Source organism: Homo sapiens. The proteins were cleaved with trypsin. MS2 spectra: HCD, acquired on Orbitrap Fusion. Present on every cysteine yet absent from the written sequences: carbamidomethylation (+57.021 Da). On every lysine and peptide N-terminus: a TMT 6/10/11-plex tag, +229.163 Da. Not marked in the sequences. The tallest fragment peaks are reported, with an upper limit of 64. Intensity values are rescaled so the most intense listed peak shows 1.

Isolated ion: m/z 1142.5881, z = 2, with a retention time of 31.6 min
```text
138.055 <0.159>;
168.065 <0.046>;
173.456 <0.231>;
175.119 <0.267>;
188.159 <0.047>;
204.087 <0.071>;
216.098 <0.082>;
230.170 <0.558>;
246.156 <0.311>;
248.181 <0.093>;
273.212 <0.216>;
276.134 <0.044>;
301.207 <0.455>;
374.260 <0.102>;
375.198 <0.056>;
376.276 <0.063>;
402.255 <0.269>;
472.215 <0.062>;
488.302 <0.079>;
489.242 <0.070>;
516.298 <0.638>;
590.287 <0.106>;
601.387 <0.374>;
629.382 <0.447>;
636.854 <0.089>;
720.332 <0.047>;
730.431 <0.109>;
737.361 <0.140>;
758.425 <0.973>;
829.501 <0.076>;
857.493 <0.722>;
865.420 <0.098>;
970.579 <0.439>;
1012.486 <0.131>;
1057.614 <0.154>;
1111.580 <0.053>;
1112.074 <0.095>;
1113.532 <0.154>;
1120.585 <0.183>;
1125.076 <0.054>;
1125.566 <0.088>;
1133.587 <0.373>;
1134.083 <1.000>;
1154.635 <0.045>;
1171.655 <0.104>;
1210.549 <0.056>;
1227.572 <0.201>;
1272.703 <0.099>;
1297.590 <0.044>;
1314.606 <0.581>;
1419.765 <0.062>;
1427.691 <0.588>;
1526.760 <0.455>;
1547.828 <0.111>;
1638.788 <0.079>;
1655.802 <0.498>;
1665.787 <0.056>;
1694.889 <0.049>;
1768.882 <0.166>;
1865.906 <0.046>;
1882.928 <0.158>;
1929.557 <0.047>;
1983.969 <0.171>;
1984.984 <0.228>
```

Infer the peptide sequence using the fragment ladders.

The precursor has m/z 1142.5881 and charge 2+, which gives a neutral mass of 2283.162 Da.

The y ions, taken from the C-terminus, build up from water plus a proton (19.018):
y1 175.119: +156.101 = R
y2 246.156: +71.037 = A
y3 375.198: +129.042 = E
y4 489.242: +114.044 = N
y5 590.287: +101.045 = T
y6 737.361: +147.074 = F
y7 865.420: +128.059 = Q
y8 1012.486: +147.066 = F
y9 1113.532: +101.046 = T
y10 1227.572: +114.040 = N
y11 1314.606: +87.034 = S
y12 1427.691: +113.085 = L/I
y13 1526.760: +99.069 = V
y14 1655.802: +129.042 = E
y15 1768.882: +113.080 = L/I
y16 1882.928: +114.046 = N
y17 1983.969: +101.041 = T
Between the last y ion and the whole peptide (MH+): 300.20 = A with the terminal +229.16

b ladder from the N-terminus, baseline proton = 1.007:
b1 301.207: +300.200 = A with the terminal +229.16
b2 402.255: +101.048 = T
b3 516.298: +114.043 = N
b4 629.382: +113.084 = L/I
b5 758.425: +129.043 = E
b6 857.493: +99.068 = V
b7 970.579: +113.086 = L/I
b8 1057.614: +87.035 = S
b9 1171.655: +114.041 = N
b10 1272.703: +101.048 = T
b11 1419.765: +147.062 = F
b12 1547.828: +128.063 = Q
b13 1694.889: +147.061 = F

Match = ATNIEVLSNTFQFTNEAR, mass (calc.) = 2283.170 Da. Note that the steps do not separate L from I.

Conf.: probable, 90%
Ions assigned: [(175.119, "y1"), (246.156, "y2"), (375.198, "y3"), (489.242, "y4"), (590.287, "y5"), (737.361, "y6"), (865.420, "y7"), (1012.486, "y8"), (1113.532, "y9"), (1227.572, "y10"), (1314.606, "y11"), (1427.691, "y12"), (1526.760, "y13"), (1655.802, "y14"), (1768.882, "y15"), (1882.928, "y16"), (1983.969, "y17"), (301.207, "b1"), (402.255, "b2"), (516.298, "b3"), (629.382, "b4"), (758.425, "b5"), (857.493, "b6"), (970.579, "b7"), (1057.614, "b8"), (1171.655, "b9"), (1272.703, "b10"), (1419.765, "b11"), (1547.828, "b12"), (1694.889, "b13"), (472.215, "y4-NH3"), (720.332, "y6-NH3"), (1210.549, "y10-NH3"), (1297.590, "y11-NH3"), (1638.788, "y14-NH3"), (1865.906, "y16-NH3"), (1154.635, "b9-NH3"), (273.212, "a1"), (374.260, "a2"), (488.302, "a3"), (601.387, "a4"), (730.431, "a5"), (829.501, "a6"), (1133.587, "parent-H2O++"), (1134.083, "parent-NH3++"), (216.098, "int. TN"), (276.134, "int. FQ"), (230.170, "cleaved tag"), (1984.984, "y17 iso1")]